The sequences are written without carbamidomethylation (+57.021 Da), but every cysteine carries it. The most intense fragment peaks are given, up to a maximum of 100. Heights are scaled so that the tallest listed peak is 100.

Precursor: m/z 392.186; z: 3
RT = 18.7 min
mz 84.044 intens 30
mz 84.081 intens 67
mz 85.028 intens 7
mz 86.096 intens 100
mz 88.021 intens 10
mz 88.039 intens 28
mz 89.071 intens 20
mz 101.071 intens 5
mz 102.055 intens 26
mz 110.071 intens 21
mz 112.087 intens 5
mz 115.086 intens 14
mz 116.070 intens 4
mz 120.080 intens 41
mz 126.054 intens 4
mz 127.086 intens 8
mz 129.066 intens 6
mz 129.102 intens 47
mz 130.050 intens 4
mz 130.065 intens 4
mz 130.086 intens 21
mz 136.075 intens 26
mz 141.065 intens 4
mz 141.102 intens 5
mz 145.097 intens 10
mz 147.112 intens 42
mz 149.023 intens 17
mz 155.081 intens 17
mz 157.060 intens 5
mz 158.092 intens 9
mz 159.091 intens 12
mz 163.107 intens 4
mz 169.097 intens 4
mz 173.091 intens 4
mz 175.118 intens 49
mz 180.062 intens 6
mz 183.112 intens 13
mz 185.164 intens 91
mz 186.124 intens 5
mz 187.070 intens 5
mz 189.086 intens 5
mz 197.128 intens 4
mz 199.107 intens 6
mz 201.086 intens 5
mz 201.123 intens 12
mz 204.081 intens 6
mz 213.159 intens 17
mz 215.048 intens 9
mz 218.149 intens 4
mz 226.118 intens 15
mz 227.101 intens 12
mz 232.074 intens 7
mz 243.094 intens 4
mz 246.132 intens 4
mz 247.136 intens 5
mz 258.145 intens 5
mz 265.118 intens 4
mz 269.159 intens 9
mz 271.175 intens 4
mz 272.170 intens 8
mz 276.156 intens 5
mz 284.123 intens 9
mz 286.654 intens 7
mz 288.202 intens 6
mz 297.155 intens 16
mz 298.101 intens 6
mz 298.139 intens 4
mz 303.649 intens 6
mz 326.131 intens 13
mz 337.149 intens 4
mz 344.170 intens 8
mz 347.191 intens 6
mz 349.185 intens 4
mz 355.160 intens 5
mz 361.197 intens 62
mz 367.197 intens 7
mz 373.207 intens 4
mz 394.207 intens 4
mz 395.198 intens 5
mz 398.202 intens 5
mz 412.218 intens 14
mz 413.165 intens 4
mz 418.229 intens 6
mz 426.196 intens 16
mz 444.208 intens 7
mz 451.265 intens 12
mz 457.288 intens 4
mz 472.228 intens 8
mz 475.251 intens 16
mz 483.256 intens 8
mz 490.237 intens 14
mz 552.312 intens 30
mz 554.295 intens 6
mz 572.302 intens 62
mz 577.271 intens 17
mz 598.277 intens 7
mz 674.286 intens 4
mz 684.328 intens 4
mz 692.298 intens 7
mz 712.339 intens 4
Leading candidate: KGPEADSEWR
Confidence in the match: 99%
Runners-up: none
Elemental formula: C50H75N15O18; Monoisotopic mass: 1173.5415 Da; Share of listed intensity explained: 28%; Bonds covered: 7 of 9; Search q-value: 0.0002; Protein's organism: Homo sapiens; Observed mass: 1173.536 Da
Marked peaks:
84.04,E-H2O immonium
84.08,K-NH3 immonium
88.04,D immonium
102.06,E immonium
112.09,R-NH3 immonium
158.09,y1-NH3+
159.09,W immonium
169.10,b2-NH3+
175.12,y1+
186.12,b2+
344.17,y2-NH3+
361.20,y2+
394.21,b4-H2O+
412.22,b4+
472.23,y3-H2O+
483.26,b5+
490.24,y3+
577.27,y4+
598.28,b6+
674.29,y5-H2O+
692.30,y5+
Likely interfering peptide: VIPGAAEK [z=2] - y1+ 147.11, b2+ 213.16, y2+ 276.16, y3+ 347.19, y4+ 418.23, y5+ 475.25, y6+ 572.30

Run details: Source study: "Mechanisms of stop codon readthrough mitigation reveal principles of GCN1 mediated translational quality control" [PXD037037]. Species listed for the study: Caenorhabditis elegans and Homo sapiens. The proteins had been digested by trypsin. How were the spectra acquired? On Q Exactive HF, using HCD.